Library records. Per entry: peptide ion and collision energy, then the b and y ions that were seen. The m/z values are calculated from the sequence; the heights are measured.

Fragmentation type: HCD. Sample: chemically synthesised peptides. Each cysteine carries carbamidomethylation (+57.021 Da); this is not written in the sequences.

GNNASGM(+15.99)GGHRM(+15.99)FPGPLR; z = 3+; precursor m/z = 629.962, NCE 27
172.072 : 17 (b2);
175.119 : 9 (y1);
286.115 : 13 (b3);
357.152 : 12 (b4);
495.271 : 4 (y8++);
539.330 : 5 (y5);
563.801 : 3 (y9++);
592.311 : 5 (y10++);
620.822 : 25 (y11++);
694.340 : 4 (y12++);
722.850 : 41 (y13++);
766.366 : 100 (y14++);
801.885 : 46 (y15++);
858.906 : 24 (y16++)

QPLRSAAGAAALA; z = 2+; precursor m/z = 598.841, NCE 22
203.139 : 32 (y2);
274.176 : 8 (y3);
345.213 : 6 (y4);
462.257 : 27 (b10++);
473.272 : 6 (y6);
497.775 : 100 (b11++);
554.317 : 53 (b12++);
724.410 : 4 (b7);
852.469 : 3 (b9);
923.506 : 7 (b10);
994.543 : 30 (b11)

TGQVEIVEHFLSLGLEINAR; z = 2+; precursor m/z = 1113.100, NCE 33
159.076 : 5 (b2);
175.119 : 33 (y1);
246.156 : 15 (y2);
287.135 : 90 (b3);
360.199 : 21 (y3);
386.203 : 37 (b4);
473.283 : 42 (y4);
515.246 : 87 (b5);
602.326 : 23 (y5);
628.330 : 58 (b6);
685.383 : 17 (y12++);
715.410 : 14 (y6);
727.388 : 28 (b13++);
727.398 : 28 (b7);
749.904 : 5 (y13++);
772.431 : 75 (y7);
799.438 : 5 (y14++);
855.981 : 15 (y15++);
885.515 : 37 (y8);
920.502 : 14 (y16++);
970.036 : 9 (y17++);
972.547 : 93 (y9);
993.500 : 35 (b9);
1085.631 : 97 (y10);
1140.568 : 40 (b10);
1232.700 : 98 (y11);
1253.652 : 22 (b11);
1340.684 : 5 (b12);
1369.759 : 100 (y12);
1498.801 : 70 (y13);
1597.870 : 42 (y14);
1710.954 : 13 (y15)

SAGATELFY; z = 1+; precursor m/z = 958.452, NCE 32
159.076 : 26 (b2);
182.081 : 9 (y1);
216.098 : 100 (b3);
287.135 : 81 (b4);
329.150 : 73 (y2);
388.183 : 55 (b5);
442.234 : 4 (y3);
517.225 : 91 (b6);
571.276 : 3 (y4);
630.309 : 35 (b7);
672.324 : 3 (y5);
777.378 : 4 (b8)

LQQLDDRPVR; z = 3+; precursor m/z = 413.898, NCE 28
175.119 : 39 (y1);
186.124 : 3 (y3++);
242.150 : 28 (b2);
264.174 : 25 (y4++);
321.688 : 69 (y5++);
370.208 : 11 (b3);
371.240 : 7 (y3);
379.201 : 23 (y6++);
435.743 : 31 (y7++);
499.773 : 100 (y8++);
527.341 : 6 (y4);
563.802 : 74 (y9++);
642.368 : 7 (y5)

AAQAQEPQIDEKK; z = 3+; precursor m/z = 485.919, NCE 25
138.108 : 1 (y2++);
143.081 : 41 (b2);
147.113 : 4 (y1);
202.629 : 1 (y3++);
260.142 : 1 (y4++);
271.140 : 19 (b3);
275.208 : 8 (y2);
316.684 : 2 (y5++);
342.177 : 8 (b4);
380.714 : 1 (y6++);
404.250 : 5 (y3);
429.240 : 37 (y7++);
470.236 : 3 (b5);
493.761 : 8 (y8++);
519.277 : 11 (y4);
557.791 : 17 (y9++);
593.309 : 100 (y10++);
599.278 : 4 (b6);
632.361 : 11 (y5);
657.338 : 60 (y11++);
692.857 : 14 (y12++);
696.331 : 1 (b7);
760.420 : 2 (y6);
824.390 : 1 (b8);
857.473 : 24 (y7);
986.515 : 6 (y8);
1114.574 : 2 (y9);
1185.611 : 1 (y10)

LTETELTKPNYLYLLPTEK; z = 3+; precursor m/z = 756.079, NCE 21
147.113 : 3 (y1);
215.139 : 75 (b2);
276.155 : 2 (y2);
344.182 : 17 (b3);
377.203 : 2 (y3);
432.247 : 16 (y7++);
445.229 : 20 (b4);
474.256 : 63 (y4);
488.789 : 7 (y8++);
564.301 : 2 (b10++);
570.321 : 2 (y9++);
574.272 : 32 (b5);
587.340 : 43 (y5);
645.832 : 29 (b11++);
675.869 : 30 (y11++);
687.356 : 18 (b6);
700.424 : 55 (y6);
702.374 : 31 (b12++);
739.916 : 32 (y12++);
783.906 : 25 (b13++);
788.404 : 18 (b7);
790.440 : 61 (y13++);
840.448 : 16 (b14++);
846.982 : 80 (y14++);
863.487 : 90 (y7);
896.990 : 10 (b15++);
911.503 : 47 (y15++);
916.499 : 9 (b8);
962.027 : 73 (y16++);
976.571 : 13 (y8);
1026.549 : 100 (y17++);
1077.073 : 23 (y18++);
1127.594 : 3 (b10);
1139.635 : 2 (y9);
1290.658 : 7 (b11);
1350.730 : 7 (y11);
1403.742 : 7 (b12);
1566.805 : 2 (b13)

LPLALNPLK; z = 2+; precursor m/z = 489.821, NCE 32
147.113 : 8 (y1);
211.144 : 28 (b2);
260.197 : 1 (y2);
324.228 : 3 (b3);
357.250 : 17 (y3);
384.753 : 1 (y7++);
395.265 : 4 (b4);
433.279 : 100 (y8++);
471.293 : 7 (y4);
508.349 : 1 (b5);
584.377 : 10 (y5);
622.392 : 7 (b6);
655.414 : 46 (y6);
719.445 : 2 (b7);
768.498 : 39 (y7);
832.529 : 1 (b8);
865.551 : 15 (y8)

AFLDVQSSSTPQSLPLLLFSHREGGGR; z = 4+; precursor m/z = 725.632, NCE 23
175.119 : 1 (y1);
219.113 : 21 (b2);
332.197 : 9 (b3);
346.183 : 1 (y4);
428.213 : 1 (y8++);
447.224 : 16 (b4);
480.269 : 16 (y13+++);
501.747 : 2 (y9++);
517.963 : 2 (y14+++);
546.292 : 19 (b5);
546.974 : 1 (y15+++);
558.289 : 4 (y10++);
614.831 : 3 (y11++);
622.011 : 88 (y17+++);
655.694 : 12 (y18+++);
671.373 : 12 (y12++);
674.351 : 15 (b6);
684.704 : 4 (y19+++);
713.715 : 8 (y20+++);
719.899 : 100 (y13++);
742.726 : 22 (y21+++);
761.383 : 7 (b7);
776.441 : 7 (y14++);
785.412 : 31 (y22+++);
818.435 : 6 (y23+++);
819.957 : 15 (y15++);
848.415 : 4 (b8);
856.777 : 5 (y24+++);
883.987 : 4 (y16++);
894.472 : 7 (y25+++);
932.513 : 46 (y17++);
983.037 : 4 (y18++);
1026.553 : 3 (y19++);
1036.495 : 6 (b10);
1070.069 : 4 (y20++);
1113.585 : 4 (y21++)

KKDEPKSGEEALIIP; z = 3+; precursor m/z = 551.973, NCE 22
116.071 : 63 (y1);
129.102 : 1 (b2++);
229.155 : 9 (y2);
257.197 : 1 (b2);
342.239 : 1 (y3);
372.224 : 1 (b3);
407.227 : 1 (b7++);
500.259 : 1 (b9++);
501.267 : 1 (b4);
564.780 : 1 (b10++);
600.299 : 3 (b11++);
656.841 : 29 (b12++);
713.383 : 94 (b13++);
726.414 : 1 (b6);
769.925 : 100 (b14++);
813.446 : 1 (b7);
999.511 : 1 (b9);
1312.674 : 1 (b12);
1425.758 : 1 (b13)

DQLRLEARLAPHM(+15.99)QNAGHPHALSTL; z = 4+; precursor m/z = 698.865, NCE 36
132.102 : 61 (y1);
233.150 : 60 (y2);
244.093 : 13 (b2);
389.560 : 7 (b10+++);
467.597 : 25 (b12+++);
491.775 : 13 (b8++);
513.278 : 4 (b4);
516.609 : 19 (b13+++);
559.291 : 22 (y11++);
559.295 : 22 (b14+++);
583.836 : 50 (b10++);
597.309 : 21 (b15+++);
620.988 : 12 (b16+++);
632.362 : 36 (b11++);
639.995 : 14 (b17+++);
641.362 : 21 (y6);
680.018 : 7 (y19+++);
685.682 : 33 (b18+++);
700.891 : 100 (b12++);
718.032 : 8 (b19+++);
738.414 : 23 (y7);
755.405 : 53 (b6);
763.719 : 27 (b20+++);
774.409 : 13 (b13++);
787.398 : 31 (b21+++);
825.093 : 10 (b22+++);
932.495 : 11 (y9);
959.489 : 31 (b17++);
982.543 : 13 (b8);
1028.019 : 36 (b18++)

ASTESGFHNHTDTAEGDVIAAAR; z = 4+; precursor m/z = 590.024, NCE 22
159.076 : 2 (b2);
175.119 : 1 (y1);
194.619 : 4 (y4++);
246.156 : 5 (y2);
251.161 : 22 (y5++);
300.695 : 3 (y6++);
317.193 : 27 (y3);
358.208 : 1 (y7++);
386.719 : 1 (y8++);
388.230 : 100 (y4);
501.314 : 51 (y5);
529.222 : 1 (b15+++);
548.229 : 1 (b16+++);
586.571 : 12 (b17+++);
600.383 : 4 (y6);
619.594 : 3 (b18+++);
627.966 : 1 (y18+++);
657.289 : 3 (b19+++);
680.968 : 2 (b20+++);
715.410 : 1 (y7);
728.808 : 3 (b14++);
733.674 : 1 (y21+++);
772.431 : 1 (y8);
793.329 : 6 (b15++);
821.840 : 3 (b16++);
879.354 : 83 (b17++);
928.888 : 78 (b18++);
985.430 : 5 (b19++);
1020.948 : 1 (b20++)

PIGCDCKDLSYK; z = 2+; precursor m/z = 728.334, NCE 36
147.113 : 70 (y1);
211.144 : 52 (b2);
268.166 : 23 (b3);
310.176 : 60 (y2);
397.208 : 46 (y3);
428.196 : 11 (b4);
457.226 : 3 (y7++);
473.691 : 5 (b8++);
510.292 : 45 (y4);
543.223 : 25 (b5);
594.755 : 18 (y9++);
623.266 : 65 (y10++);
625.319 : 36 (y5);
679.808 : 26 (y11++);
703.254 : 4 (b6);
753.414 : 19 (y6);
831.349 : 23 (b7);
913.445 : 42 (y7);
946.376 : 27 (b8);
1028.472 : 33 (y8);
1059.460 : 12 (b9);
1188.502 : 12 (y9);
1245.524 : 100 (y10);
1358.608 : 16 (y11)

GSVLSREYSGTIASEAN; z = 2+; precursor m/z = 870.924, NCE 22
133.061 : 11 (y1);
204.098 : 14 (y2);
420.173 : 34 (y4);
491.210 : 28 (y5);
625.822 : 18 (b12++);
661.341 : 54 (b13++);
769.378 : 43 (b15++);
804.897 : 100 (b16++);
892.452 : 47 (b8);
979.484 : 38 (b9);
1137.553 : 31 (b11);
1250.638 : 90 (b12);
1321.675 : 65 (b13);
1408.707 : 17 (b14)